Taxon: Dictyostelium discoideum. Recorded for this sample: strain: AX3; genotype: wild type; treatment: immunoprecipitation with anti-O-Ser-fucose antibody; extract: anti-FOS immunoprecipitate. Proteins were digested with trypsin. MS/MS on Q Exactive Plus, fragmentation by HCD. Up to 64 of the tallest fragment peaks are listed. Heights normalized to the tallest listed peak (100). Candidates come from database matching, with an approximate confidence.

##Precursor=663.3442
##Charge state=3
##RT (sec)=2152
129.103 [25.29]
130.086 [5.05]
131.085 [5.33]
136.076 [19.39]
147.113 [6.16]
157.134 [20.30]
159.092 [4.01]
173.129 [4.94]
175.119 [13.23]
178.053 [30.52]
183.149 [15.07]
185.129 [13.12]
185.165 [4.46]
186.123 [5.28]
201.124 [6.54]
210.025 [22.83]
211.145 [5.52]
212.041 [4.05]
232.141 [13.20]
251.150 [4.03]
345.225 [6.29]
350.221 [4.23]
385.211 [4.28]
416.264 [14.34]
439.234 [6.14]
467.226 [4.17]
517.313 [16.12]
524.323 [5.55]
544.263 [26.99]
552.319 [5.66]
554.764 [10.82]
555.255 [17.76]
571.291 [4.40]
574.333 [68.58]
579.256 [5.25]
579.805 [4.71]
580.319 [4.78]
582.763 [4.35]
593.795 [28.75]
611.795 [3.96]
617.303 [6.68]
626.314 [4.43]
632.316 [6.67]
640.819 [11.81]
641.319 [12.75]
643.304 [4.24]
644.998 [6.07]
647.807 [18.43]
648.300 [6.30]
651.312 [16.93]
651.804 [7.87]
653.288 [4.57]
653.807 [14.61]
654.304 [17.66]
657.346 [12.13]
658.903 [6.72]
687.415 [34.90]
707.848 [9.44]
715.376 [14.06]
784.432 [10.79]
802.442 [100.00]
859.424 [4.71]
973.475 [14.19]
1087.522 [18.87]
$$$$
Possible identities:
1) TTVHLYSGNNVDLGTALGR (secure)
Theoretical neutral mass: 1987.0123 Da
Precursor error: -0.8 ppm
Backbone bonds with an ion: 14 of 18
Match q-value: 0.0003
Peak assignments: y8 = 802.442; y6 = 574.333; y7 = 687.415; b11 2+ = 593.795; b10 2+ = 544.263; int(AL-CO) = 157.134; imm(Y) = 136.076; b10 = 1087.522; b12 2+ = 651.312; y5 = 517.313; y4 = 416.264; b9 = 973.475; b6 = 715.376; y1 = 175.119; y2 = 232.141; int(AL) = 185.129; p-H2O 3+ = 657.346; y8-H2O = 784.432; b13 2+ = 707.848; int(TV) = 201.124; y3 = 345.225; b4 = 439.234; b5 = 552.319; a5 = 524.323; int(TV-CO) = 173.129; b8 = 859.424; int(VDLG) = 385.211; int(VHL) = 350.221; int(HL) = 251.150